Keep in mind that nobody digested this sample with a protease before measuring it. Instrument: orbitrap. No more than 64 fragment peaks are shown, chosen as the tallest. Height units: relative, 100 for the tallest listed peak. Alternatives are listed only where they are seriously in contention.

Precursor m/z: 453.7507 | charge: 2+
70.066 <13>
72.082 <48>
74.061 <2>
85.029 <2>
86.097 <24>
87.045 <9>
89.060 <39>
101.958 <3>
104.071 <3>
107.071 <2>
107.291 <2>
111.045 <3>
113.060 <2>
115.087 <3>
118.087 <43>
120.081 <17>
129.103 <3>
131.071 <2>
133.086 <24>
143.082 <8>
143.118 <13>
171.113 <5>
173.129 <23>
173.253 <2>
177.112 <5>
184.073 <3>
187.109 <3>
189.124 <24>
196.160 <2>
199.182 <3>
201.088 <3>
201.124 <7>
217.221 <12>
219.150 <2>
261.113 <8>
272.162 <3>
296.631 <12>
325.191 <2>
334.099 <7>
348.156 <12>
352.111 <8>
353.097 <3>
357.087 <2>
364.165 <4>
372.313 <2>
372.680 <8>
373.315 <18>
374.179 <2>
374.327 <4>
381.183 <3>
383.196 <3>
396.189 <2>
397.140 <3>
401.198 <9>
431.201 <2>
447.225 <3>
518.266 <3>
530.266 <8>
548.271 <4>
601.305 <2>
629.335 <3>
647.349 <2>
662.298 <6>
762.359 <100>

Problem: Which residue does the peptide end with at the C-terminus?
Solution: Valine, written V.

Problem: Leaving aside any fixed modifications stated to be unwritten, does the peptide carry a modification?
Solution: None.

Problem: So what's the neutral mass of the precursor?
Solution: The expression (m/z − 1.00728) × 2 evaluates to 905.487 Da.

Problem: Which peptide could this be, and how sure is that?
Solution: TVAEFVAAV
How sure: 0.99

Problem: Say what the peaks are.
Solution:
m/z 72.082: immonium V
m/z 74.061: a1
m/z 118.087: y1
m/z 120.081: immonium F
m/z 171.113: y2-H2O
m/z 173.129: a2
m/z 189.124: y2
m/z 201.124: b2
m/z 272.162: b3
m/z 348.156: internal AEF
m/z 383.196: b4-H2O
m/z 401.198: b4
m/z 447.225: internal VAEF
m/z 530.266: b5-H2O
m/z 548.271: b5
m/z 629.335: b6-H2O
m/z 647.349: b6

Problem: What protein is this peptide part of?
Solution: Diphosphomevalonate decarboxylase (MVD, P53602), residues 318 to 326.

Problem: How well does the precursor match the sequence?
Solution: The expected m/z is 453.7502, making the error +1.1 ppm.

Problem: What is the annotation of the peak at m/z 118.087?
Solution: The m/z 118.087 peak is y1, meaning the last residue (V), charge 1+.